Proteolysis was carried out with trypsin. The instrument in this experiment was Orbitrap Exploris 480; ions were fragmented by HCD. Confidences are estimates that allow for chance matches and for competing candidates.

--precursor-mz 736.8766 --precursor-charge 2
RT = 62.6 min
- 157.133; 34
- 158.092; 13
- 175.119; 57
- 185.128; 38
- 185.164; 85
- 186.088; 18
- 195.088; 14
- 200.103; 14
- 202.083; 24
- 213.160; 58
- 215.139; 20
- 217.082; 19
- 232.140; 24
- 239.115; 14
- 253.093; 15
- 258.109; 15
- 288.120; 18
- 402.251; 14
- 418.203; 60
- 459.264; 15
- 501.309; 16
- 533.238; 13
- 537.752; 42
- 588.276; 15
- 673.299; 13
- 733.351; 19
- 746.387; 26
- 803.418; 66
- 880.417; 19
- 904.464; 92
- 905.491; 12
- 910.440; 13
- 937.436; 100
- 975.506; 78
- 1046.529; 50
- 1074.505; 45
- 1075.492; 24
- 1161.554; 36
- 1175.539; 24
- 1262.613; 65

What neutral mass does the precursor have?
1471.739 Da, which is the difference m/z − 1.00728 multiplied by 2.

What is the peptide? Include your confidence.
ALLTHGFTVDGEGR [0.99]

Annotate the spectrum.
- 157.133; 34 [a2]
- 158.092; 13 [y1-NH3]
- 175.119; 57 [y1]
- 185.128; 38 [b2]
- 185.164; 85 [n/a]
- 186.088; 18 [n/a]
- 195.088; 14 [n/a]
- 200.103; 14 [n/a]
- 202.083; 24 [n/a]
- 213.160; 58 [n/a]
- 215.139; 20 [n/a]
- 217.082; 19 [n/a]
- 232.140; 24 [y2]
- 239.115; 14 [n/a]
- 253.093; 15 [n/a]
- 258.109; 15 [n/a]
- 288.120; 18 [n/a]
- 402.251; 14 [n/a]
- 418.203; 60 [y4]
- 459.264; 15 [n/a]
- 501.309; 16 [n/a]
- 533.238; 13 [y5]
- 537.752; 42 [y10^2+]
- 588.276; 15 [y11^2+]
- 673.299; 13 [n/a]
- 733.351; 19 [y7]
- 746.387; 26 [n/a]
- 803.418; 66 [n/a]
- 880.417; 19 [y8]
- 904.464; 92 [n/a]
- 905.491; 12 [n/a]
- 910.440; 13 [n/a]
- 937.436; 100 [y9]
- 975.506; 78 [n/a]
- 1046.529; 50 [n/a]
- 1074.505; 45 [y10]
- 1075.492; 24 [n/a]
- 1161.554; 36 [n/a]
- 1175.539; 24 [y11]
- 1262.613; 65 [n/a]

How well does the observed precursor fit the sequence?
Since the calculated m/z is 736.8782, the error works out to -2.2 ppm.

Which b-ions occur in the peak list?
b2.